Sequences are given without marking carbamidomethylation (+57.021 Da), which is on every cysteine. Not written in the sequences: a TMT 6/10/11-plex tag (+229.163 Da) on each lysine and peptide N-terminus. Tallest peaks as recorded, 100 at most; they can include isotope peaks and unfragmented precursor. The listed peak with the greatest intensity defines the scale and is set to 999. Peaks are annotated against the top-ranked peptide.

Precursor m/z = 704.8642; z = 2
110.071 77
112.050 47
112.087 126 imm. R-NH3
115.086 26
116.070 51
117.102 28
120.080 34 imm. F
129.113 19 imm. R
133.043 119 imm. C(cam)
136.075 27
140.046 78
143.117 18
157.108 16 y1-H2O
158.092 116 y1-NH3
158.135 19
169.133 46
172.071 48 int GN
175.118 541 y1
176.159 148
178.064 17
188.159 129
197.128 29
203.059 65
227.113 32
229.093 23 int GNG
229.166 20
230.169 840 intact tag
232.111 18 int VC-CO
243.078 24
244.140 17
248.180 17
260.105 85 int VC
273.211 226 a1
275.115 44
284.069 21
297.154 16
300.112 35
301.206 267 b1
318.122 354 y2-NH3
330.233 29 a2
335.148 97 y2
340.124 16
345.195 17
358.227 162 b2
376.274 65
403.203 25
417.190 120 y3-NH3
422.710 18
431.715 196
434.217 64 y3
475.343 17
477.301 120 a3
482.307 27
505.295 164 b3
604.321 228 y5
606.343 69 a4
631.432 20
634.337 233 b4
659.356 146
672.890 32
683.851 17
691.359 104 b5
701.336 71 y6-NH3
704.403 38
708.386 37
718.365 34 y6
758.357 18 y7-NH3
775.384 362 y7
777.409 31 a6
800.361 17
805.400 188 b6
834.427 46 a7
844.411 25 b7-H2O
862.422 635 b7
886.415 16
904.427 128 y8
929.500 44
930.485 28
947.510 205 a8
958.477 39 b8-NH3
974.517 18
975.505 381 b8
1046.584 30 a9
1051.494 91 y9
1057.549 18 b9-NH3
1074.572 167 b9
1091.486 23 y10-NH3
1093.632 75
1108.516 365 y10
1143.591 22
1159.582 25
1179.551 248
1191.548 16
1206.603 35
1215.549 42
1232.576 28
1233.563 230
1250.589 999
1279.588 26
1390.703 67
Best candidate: AGFQ[Deamidated]GNGIVCR
P(correct): 0.99
Backbone bonds with an ion: 10 of 10; Protein match: EGF-like domain-containing protein (NEMVEDRAFT_v1g80370, A7RGE4); Protein's organism: Nematostella vectensis

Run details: The sample under study is from Nematostella vectensis. Experimental condition: material: decellularized mesoglea (extracellular matrix). Protein digestion was performed with trypsin. Instrument for these spectra: Q Exactive.